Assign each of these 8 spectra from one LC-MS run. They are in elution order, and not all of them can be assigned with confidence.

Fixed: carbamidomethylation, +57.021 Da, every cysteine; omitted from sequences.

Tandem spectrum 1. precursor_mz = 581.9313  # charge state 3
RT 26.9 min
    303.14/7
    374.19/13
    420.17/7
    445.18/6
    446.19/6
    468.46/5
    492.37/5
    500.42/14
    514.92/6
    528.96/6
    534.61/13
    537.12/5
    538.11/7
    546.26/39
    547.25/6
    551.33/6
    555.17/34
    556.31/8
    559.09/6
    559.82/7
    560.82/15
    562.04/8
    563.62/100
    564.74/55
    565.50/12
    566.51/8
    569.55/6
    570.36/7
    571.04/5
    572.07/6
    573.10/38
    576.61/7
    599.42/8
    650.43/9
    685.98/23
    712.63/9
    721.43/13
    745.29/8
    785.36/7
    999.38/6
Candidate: MEMHIDIEEGNAAGAR
How sure: 0.99
Ions assigned:
    303.14/7 y3
    374.19/13 y4
    420.17/7 ?
    445.18/6 y5
    446.19/6 ?
    468.46/5 ?
    492.37/5 ?
    500.42/14 b8^2
    514.92/6 ?
    528.96/6 ?
    534.61/13 ?
    537.12/5 ?
    538.11/7 ?
    546.26/39 ?
    547.25/6 ?
    551.33/6 ?
    555.17/34 ?
    556.31/8 ?
    559.09/6 y6
    559.82/7 ?
    560.82/15 ?
    562.04/8 ?
    563.62/100 ?
    564.74/55 ?
    565.50/12 ?
    566.51/8 ?
    569.55/6 ?
    570.36/7 ?
    571.04/5 ?
    572.07/6 ?
    573.10/38 ?
    576.61/7 ?
    599.42/8 y12-18^2 or y7-17
    650.43/9 b11^2
    685.98/23 b12^2
    712.63/9 b13-18^2 or b13-17^2
    721.43/13 b13^2
    745.29/8 y8
    785.36/7 b15^2
    999.38/6 b8

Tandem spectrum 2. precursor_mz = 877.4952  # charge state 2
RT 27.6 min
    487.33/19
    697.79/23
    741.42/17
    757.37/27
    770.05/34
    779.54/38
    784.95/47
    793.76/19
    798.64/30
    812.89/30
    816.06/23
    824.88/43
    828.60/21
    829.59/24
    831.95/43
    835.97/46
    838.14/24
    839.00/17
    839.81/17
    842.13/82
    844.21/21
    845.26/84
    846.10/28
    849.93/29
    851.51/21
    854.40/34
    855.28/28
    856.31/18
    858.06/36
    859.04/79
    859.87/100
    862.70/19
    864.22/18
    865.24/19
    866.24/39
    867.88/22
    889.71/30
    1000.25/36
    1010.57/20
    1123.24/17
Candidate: SKLDLTLTVSSSPHIR
How sure: 0.60
Alternatives: something else (0.40)
Ions assigned:
    487.33/19 ?
    697.79/23 ?
    741.42/17 ?
    757.37/27 ?
    770.05/34 y14^2
    779.54/38 ?
    784.95/47 ?
    793.76/19 ?
    798.64/30 ?
    812.89/30 ?
    816.06/23 ?
    824.88/43 ?
    828.60/21 ?
    829.59/24 ?
    831.95/43 ?
    835.97/46 ?
    838.14/24 ?
    839.00/17 ?
    839.81/17 ?
    842.13/82 ?
    844.21/21 ?
    845.26/84 ?
    846.10/28 ?
    849.93/29 ?
    851.51/21 ?
    854.40/34 ?
    855.28/28 ?
    856.31/18 ?
    858.06/36 ?
    859.04/79 ?
    859.87/100 ?
    862.70/19 ?
    864.22/18 ?
    865.24/19 ?
    866.24/39 ?
    867.88/22 ?
    889.71/30 ?
    1000.25/36 ?
    1010.57/20 ?
    1123.24/17 ?

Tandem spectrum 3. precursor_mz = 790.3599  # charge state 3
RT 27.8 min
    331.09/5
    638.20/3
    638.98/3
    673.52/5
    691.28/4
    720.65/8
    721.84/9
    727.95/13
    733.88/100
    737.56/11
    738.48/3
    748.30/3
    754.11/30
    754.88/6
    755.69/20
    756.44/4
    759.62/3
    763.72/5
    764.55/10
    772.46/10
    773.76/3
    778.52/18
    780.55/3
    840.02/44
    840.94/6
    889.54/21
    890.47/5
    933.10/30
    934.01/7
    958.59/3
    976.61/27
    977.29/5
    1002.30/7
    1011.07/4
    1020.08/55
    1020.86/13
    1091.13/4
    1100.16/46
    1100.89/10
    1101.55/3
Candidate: GICSSSVTACASGTNSIGEAFHR
How sure: 0.90
Ions assigned:
    331.09/5 b3
    638.20/3 y12^2
    638.98/3 ?
    673.52/5 ?
    691.28/4 b7
    720.65/8 ?
    721.84/9 ?
    727.95/13 ?
    733.88/100 y21^3
    737.56/11 ?
    738.48/3 ?
    748.30/3 ?
    754.11/30 y14^2
    754.88/6 ?
    755.69/20 ?
    756.44/4 ?
    759.62/3 ?
    763.72/5 ?
    764.55/10 ?
    772.46/10 ?
    773.76/3 ?
    778.52/18 ?
    780.55/3 ?
    840.02/44 y16^2
    840.94/6 ?
    889.54/21 y17^2
    890.47/5 ?
    933.10/30 y18^2
    934.01/7 ?
    958.59/3 ?
    976.61/27 y19^2
    977.29/5 ?
    1002.30/7 ?
    1011.07/4 y20-18^2
    1020.08/55 y20^2
    1020.86/13 ?
    1091.13/4 y21-18^2
    1100.16/46 y21^2
    1100.89/10 ?
    1101.55/3 ?

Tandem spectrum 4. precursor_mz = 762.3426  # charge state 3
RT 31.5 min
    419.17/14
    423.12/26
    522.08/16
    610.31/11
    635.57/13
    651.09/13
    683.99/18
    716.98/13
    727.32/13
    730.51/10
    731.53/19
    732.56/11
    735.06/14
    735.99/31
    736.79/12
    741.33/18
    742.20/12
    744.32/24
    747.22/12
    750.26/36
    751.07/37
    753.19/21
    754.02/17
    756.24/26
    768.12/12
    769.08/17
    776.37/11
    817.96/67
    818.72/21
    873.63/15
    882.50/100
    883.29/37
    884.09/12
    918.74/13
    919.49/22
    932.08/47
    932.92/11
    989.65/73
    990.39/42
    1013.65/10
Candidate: CFDVEVPEDM[Oxidation]KEELEPFR
How sure: 0.90
Ions assigned:
    419.17/14 y3
    423.12/26 b3
    522.08/16 b4
    610.31/11 ?
    635.57/13 ?
    651.09/13 ?
    683.99/18 b11^2
    716.98/13 ?
    727.32/13 ?
    730.51/10 ?
    731.53/19 ?
    732.56/11 ?
    735.06/14 ?
    735.99/31 ?
    736.79/12 ?
    741.33/18 ?
    742.20/12 ?
    744.32/24 ?
    747.22/12 ?
    750.26/36 b6
    751.07/37 ?
    753.19/21 ?
    754.02/17 ?
    756.24/26 prec-18^3
    768.12/12 ?
    769.08/17 ?
    776.37/11 ?
    817.96/67 y13^2
    818.72/21 ?
    873.63/15 ?
    882.50/100 y14^2
    883.29/37 ?
    884.09/12 ?
    918.74/13 ?
    919.49/22 y7
    932.08/47 y15^2
    932.92/11 ?
    989.65/73 y16^2
    990.39/42 ?
    1013.65/10 ?

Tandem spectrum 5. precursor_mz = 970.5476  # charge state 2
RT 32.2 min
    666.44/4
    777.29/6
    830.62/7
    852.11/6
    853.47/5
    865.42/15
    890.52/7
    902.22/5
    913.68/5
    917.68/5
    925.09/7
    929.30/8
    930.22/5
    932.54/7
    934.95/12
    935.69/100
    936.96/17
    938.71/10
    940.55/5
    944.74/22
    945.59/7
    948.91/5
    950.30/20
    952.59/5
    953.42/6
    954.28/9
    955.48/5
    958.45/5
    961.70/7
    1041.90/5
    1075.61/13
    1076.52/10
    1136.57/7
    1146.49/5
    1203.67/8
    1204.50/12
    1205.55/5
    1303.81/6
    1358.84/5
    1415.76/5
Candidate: AKPDLIVGAPIGFVGAAESK
How sure: 0.90
Ions assigned:
    666.44/4 ?
    777.29/6 ?
    830.62/7 ?
    852.11/6 ?
    853.47/5 ?
    865.42/15 y9 or b9
    890.52/7 ?
    902.22/5 ?
    913.68/5 ?
    917.68/5 ?
    925.09/7 ?
    929.30/8 ?
    930.22/5 ?
    932.54/7 ?
    934.95/12 y19^2
    935.69/100 ?
    936.96/17 ?
    938.71/10 ?
    940.55/5 ?
    944.74/22 ?
    945.59/7 ?
    948.91/5 ?
    950.30/20 ?
    952.59/5 ?
    953.42/6 ?
    954.28/9 ?
    955.48/5 ?
    958.45/5 ?
    961.70/7 prec-18^2
    1041.90/5 ?
    1075.61/13 y11 or b11
    1076.52/10 ?
    1136.57/7 ?
    1146.49/5 ?
    1203.67/8 y13
    1204.50/12 ?
    1205.55/5 ?
    1303.81/6 ?
    1358.84/5 ?
    1415.76/5 y15

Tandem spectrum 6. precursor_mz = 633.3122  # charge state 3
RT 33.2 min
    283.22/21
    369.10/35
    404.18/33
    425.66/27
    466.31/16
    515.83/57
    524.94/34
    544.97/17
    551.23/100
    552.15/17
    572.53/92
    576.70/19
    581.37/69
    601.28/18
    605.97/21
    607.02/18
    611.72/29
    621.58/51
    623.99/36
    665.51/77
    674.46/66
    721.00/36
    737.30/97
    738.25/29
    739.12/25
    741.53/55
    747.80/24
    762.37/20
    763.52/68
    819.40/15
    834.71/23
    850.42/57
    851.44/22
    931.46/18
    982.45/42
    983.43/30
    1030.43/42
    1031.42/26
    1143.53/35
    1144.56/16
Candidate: ETGEPLHNAVLWFDNR
How sure: 0.90
Ions assigned:
    283.22/21 ?
    369.10/35 ?
    404.18/33 y3
    425.66/27 y6^2
    466.31/16 ?
    515.83/57 b10-18^2
    524.94/34 b10^2
    544.97/17 ?
    551.23/100 y4
    552.15/17 y4 isotope
    572.53/92 b11-18^2
    576.70/19 ?
    581.37/69 b11^2
    601.28/18 ?
    605.97/21 ?
    607.02/18 ?
    611.72/29 ?
    621.58/51 ?
    623.99/36 ?
    665.51/77 b12-18^2
    674.46/66 b12^2
    721.00/36 ?
    737.30/97 y5
    738.25/29 y5 isotope
    739.12/25 ?
    741.53/55 y12^2
    747.80/24 b13^2
    762.37/20 ?
    763.52/68 ?
    819.40/15 ?
    834.71/23 y14^2
    850.42/57 y6
    851.44/22 y6 isotope
    931.46/18 y7-18 or b9-18
    982.45/42 ?
    983.43/30 ?
    1030.43/42 ?
    1031.42/26 ?
    1143.53/35 ?
    1144.56/16 ?

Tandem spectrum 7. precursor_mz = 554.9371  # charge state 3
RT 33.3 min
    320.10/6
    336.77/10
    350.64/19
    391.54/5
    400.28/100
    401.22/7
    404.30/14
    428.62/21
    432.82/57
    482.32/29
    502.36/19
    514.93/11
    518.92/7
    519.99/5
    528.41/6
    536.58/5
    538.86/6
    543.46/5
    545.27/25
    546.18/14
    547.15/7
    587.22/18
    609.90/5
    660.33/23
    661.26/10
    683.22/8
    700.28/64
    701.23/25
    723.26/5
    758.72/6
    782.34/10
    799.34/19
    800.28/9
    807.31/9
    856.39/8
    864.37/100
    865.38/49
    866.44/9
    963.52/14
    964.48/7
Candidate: DDQNNLVGFDVDLAK
How sure: 0.90
Ions assigned:
    320.10/6 ?
    336.77/10 ?
    350.64/19 b6^2
    391.54/5 ?
    400.28/100 b7^2
    401.22/7 ?
    404.30/14 y7^2
    428.62/21 b8^2
    432.82/57 y8^2
    482.32/29 y9^2
    502.36/19 b9^2
    514.93/11 ?
    518.92/7 ?
    519.99/5 ?
    528.41/6 ?
    536.58/5 ?
    538.86/6 y10^2
    543.46/5 ?
    545.27/25 y5
    546.18/14 ?
    547.15/7 ?
    587.22/18 b5
    609.90/5 ?
    660.33/23 y6
    661.26/10 y6 isotope
    683.22/8 b6-17
    700.28/64 b6
    701.23/25 b6 isotope
    723.26/5 b13^2
    758.72/6 ?
    782.34/10 b7-17
    799.34/19 b7
    800.28/9 b7 isotope
    807.31/9 y7
    856.39/8 b8
    864.37/100 y8
    865.38/49 y8 isotope
    866.44/9 ?
    963.52/14 y9
    964.48/7 y9 isotope

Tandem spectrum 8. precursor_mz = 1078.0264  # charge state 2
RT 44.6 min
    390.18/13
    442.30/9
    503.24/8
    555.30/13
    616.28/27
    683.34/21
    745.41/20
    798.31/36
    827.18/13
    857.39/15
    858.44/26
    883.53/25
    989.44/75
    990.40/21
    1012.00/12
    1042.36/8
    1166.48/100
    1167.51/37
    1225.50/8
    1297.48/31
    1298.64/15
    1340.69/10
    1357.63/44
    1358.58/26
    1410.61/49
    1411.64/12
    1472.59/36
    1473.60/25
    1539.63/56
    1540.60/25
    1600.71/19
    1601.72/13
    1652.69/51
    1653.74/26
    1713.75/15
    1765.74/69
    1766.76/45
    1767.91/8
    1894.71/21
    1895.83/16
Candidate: FFFIQDPDGVMLELIEQN
How sure: 0.99
Ions assigned:
    390.18/13 y3
    442.30/9 b3
    503.24/8 y4
    555.30/13 b4
    616.28/27 y5
    683.34/21 b5
    745.41/20 y6
    798.31/36 b6
    827.18/13 ?
    857.39/15 ?
    858.44/26 y7
    883.53/25 ?
    989.44/75 y8
    990.40/21 y8 isotope
    1012.00/12 ?
    1042.36/8 ?
    1166.48/100 b10
    1167.51/37 b10 isotope
    1225.50/8 ?
    1297.48/31 b11
    1298.64/15 b11 isotope
    1340.69/10 ?
    1357.63/44 y12
    1358.58/26 y12 isotope
    1410.61/49 b12
    1411.64/12 b12 isotope
    1472.59/36 y13
    1473.60/25 y13 isotope
    1539.63/56 b13
    1540.60/25 b13 isotope
    1600.71/19 y14
    1601.72/13 y14 isotope
    1652.69/51 b14
    1653.74/26 b14 isotope
    1713.75/15 y15
    1765.74/69 b15
    1766.76/45 b15 isotope
    1767.91/8 ?
    1894.71/21 ?
    1895.83/16 ?

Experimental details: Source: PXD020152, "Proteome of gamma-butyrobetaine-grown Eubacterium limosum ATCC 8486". The sample material stems from Eubacterium limosum. Proteome of Eubacterium limosum grown on gamma-butyrobetaine to identify enzymes for its demethylation. Four biological replicate cultures were analyzed; comparison to lactate-grown cells comes from earlier datasets. Sample details: strain: ATCC 8486; genome: CP019962.1; material: cells; treatment: gamma-butyrobetaine as growth substrate; dose: 50 mM; medium: defined anaerobic low salt medium. Peptides were generated by digestion with trypsin. Which instrument? Orbitrap Fusion. Fragment m/z values are accurate only to about 0.5.